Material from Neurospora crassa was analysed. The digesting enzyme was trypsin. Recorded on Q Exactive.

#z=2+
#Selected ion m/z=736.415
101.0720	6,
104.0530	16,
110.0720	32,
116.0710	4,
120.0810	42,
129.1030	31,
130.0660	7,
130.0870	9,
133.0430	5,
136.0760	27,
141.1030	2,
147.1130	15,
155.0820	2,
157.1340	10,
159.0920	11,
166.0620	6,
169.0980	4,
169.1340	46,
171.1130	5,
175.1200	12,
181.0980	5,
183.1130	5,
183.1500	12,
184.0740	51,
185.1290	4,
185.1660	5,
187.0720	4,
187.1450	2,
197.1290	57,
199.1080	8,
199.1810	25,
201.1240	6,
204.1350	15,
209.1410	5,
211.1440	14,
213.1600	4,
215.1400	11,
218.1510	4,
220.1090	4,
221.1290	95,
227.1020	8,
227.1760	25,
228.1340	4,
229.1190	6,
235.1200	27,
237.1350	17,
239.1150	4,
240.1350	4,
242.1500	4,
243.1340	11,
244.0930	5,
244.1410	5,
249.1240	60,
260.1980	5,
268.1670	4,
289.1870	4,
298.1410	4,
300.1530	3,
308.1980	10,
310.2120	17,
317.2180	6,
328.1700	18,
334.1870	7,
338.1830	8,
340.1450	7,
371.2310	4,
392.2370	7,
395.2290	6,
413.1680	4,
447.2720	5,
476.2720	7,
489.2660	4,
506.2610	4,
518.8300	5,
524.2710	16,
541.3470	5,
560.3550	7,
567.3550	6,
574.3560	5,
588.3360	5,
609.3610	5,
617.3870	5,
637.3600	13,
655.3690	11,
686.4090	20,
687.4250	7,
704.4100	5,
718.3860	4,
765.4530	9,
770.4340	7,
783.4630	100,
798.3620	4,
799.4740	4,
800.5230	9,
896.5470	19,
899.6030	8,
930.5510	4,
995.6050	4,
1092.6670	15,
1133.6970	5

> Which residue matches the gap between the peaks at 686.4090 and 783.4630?
Observed difference: 97.0540. Matching residue: proline (P). Residue mass: 97.0528.

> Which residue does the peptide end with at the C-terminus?
K (lysine).

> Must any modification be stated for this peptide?
None.

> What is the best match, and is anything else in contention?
{"TFMPVLPPISELK": "very high"}

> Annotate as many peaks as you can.
104.0530 -> Imm-M | 120.0810 -> Imm-F | 129.1030 -> y1-H2O+ | 130.0870 -> y1-NH3+ | 147.1130 -> y1+ | 221.1290 -> a2+ | 249.1240 -> b2+ | 260.1980 -> y2+ | 308.1980 -> internal LPP | 310.2120 -> internal PVL | 328.1700 -> internal MPV | 371.2310 -> y3-H2O+ | 392.2370 -> y7++ | 395.2290 -> internal PPIS | 476.2720 -> y4+ | 524.2710 -> internal PPISE | 637.3600 -> internal PPISEL | 686.4090 -> y6+ | 765.4530 -> y7-H2O+ | 783.4630 -> y7+ | 896.5470 -> y8+ | 1092.6670 -> y10+

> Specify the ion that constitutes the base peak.
The peak at m/z 783.4630 comes from y7+, that is, the last 7 residues (PPISELK), charge 1+.

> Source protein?
Uncharacterized protein (NCU02002, Q7SFM9), residues 648 to 660.